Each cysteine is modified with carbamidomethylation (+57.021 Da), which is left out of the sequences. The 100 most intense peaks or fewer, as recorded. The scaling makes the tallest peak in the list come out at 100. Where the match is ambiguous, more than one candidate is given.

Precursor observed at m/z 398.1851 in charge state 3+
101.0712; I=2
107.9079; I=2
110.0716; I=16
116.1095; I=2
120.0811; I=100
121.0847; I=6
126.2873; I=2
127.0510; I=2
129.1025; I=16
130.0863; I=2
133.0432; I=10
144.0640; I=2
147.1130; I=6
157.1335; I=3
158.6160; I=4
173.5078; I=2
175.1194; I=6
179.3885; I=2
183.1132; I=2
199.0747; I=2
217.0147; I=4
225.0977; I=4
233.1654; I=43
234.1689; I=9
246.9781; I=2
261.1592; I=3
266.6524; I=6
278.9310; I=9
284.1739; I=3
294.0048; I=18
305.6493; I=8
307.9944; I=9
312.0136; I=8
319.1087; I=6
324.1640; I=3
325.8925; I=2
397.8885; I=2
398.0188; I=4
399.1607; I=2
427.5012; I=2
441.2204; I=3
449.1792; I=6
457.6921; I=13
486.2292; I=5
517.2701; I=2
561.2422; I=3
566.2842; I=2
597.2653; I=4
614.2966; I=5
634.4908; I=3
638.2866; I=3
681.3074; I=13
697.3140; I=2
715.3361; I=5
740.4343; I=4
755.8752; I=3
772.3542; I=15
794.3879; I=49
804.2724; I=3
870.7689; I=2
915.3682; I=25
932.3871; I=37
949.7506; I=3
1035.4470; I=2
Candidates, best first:
  FICGTQDSHK | 0.99
Elemental formula: C50H77N15O17S | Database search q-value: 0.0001 | Source protein: 2-amino-3-ketobutyrate coenzyme A ligase (kbl, P0AB78) | Location: 81-90 | Neutral mass: 1191.533 Da
Fragment ions:
147.1130: y1
284.1739: y2
486.2292: y4
614.2966: y5
715.3361: y6
772.3542: y7
932.3871: y8
261.1592: b2
129.1025: y1-H2O
130.0863: y1-NH3
597.2653: y5-NH3
915.3682: y8-NH3
457.6921: y8-H2O^2
561.2422: b5-H2O
233.1654: a2
225.0977: int. SH
319.1087: int. CGT
101.0712: imm Q
110.0716: imm H
120.0811: imm F
133.0432: imm C(cam)
121.0847: imm F+i
234.1689: a2+i

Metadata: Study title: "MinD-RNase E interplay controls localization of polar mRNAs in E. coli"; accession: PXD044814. Species sampled: Escherichia coli. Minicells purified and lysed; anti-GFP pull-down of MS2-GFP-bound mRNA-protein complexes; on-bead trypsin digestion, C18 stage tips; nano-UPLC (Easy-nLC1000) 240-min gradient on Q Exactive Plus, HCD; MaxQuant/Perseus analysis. Experimental condition: strain: chi1488 (minicell-producing); material: minicells (cell poles); extract: anti-GFP pull-down of MS2-GFP-bound RNA, on-bead tryptic digest. The digesting enzyme was trypsin. Spectra from Q Exactive Plus. Fragment m/z values are singly charged equivalents where a charge could be assigned, and as recorded otherwise.